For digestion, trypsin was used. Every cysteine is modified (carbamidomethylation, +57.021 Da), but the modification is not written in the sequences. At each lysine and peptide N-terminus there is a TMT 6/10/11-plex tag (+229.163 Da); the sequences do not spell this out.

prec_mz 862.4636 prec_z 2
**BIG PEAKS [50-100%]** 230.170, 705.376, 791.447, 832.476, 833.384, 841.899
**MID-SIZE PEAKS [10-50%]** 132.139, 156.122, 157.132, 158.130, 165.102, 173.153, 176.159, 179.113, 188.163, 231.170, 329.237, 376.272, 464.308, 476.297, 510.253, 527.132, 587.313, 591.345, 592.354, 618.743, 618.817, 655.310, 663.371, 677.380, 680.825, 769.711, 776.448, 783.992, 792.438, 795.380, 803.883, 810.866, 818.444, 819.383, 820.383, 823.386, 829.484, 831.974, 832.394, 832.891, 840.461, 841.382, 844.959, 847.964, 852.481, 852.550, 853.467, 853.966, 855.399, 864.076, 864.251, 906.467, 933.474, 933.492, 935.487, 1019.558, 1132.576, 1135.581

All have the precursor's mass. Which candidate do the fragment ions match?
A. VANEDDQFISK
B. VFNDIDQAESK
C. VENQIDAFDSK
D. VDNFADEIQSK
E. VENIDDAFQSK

Result: B, VFNDIDQAESK.

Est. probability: 0.98
Peak assignments: 376.272 = y1, 592.354 = y3, 791.447 = y5, 906.467 = y6, 1019.558 = y7, 329.237 = b1, 705.376 = b4, 933.492 = b6, 1132.576 = b8, 677.380 = a4, 853.467 = prec-H2O^2+, 853.966 = prec-NH3^2+, 230.170 = intact tag